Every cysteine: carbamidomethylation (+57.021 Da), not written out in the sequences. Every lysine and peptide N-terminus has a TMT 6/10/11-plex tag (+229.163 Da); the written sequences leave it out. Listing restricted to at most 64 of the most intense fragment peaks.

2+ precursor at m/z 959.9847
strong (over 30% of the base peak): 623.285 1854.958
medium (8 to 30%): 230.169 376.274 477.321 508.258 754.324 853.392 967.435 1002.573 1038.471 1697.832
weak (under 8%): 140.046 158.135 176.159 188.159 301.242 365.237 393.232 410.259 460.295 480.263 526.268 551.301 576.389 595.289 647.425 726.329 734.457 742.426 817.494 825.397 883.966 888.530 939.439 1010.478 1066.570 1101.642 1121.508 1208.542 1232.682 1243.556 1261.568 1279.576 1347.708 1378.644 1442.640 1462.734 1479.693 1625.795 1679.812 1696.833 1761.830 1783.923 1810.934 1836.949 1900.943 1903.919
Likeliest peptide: YDDMVNAM(ox)SAVTK
Estimated confidence: 99%
Alternatives: nothing close
PTMs: oxidation on M8
Calculated monoisotopic mass: 1917.9582 Da
Precursor mass error: -1.7 ppm
Matched intensity: 61%
Organism: Nematostella vectensis
Precursor neutral mass: 1917.955 Da
Peak identities: b(3) at 623.285, whole tag at 230.169, y(2) at 477.321, y(1) at 376.274, b(2) at 508.258, b(4) at 754.324, b(5) at 853.392, b(7) at 1038.471, b(6) at 967.435, y(8)-CH4SO at 1002.573, y(5) at 734.457, y(4) at 647.425, y(3) at 576.389, y(6)-CH4SO at 817.494, y(10)-CH4SO at 1232.682, b(1) at 393.232, a(1) at 365.237, y(7)-CH4SO at 888.530, a(5) at 825.397, a(6) at 939.439, y(9)-CH4SO at 1101.642, b(11)-CH4SO at 1378.644, b(8)-CH4SO at 1121.508, y(11)-CH4SO at 1347.708, b(10)-CH4SO at 1279.576, b(9)-CH4SO at 1208.542, y(12)-CH4SO at 1462.734, y(2)-NH3 at 460.295, a(7) at 1010.478, y(8) at 1066.570, b(12)-CH4SO at 1479.693, a(4) at 726.329, a(3) at 595.289, b(11) at 1442.640, a(2) at 480.263

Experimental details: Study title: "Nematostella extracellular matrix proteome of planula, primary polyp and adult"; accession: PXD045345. Species sampled: Nematostella vectensis. Experimental condition: material: decellularized mesoglea (extracellular matrix). Peptides were generated by digestion with trypsin. Spectra were acquired on Q Exactive.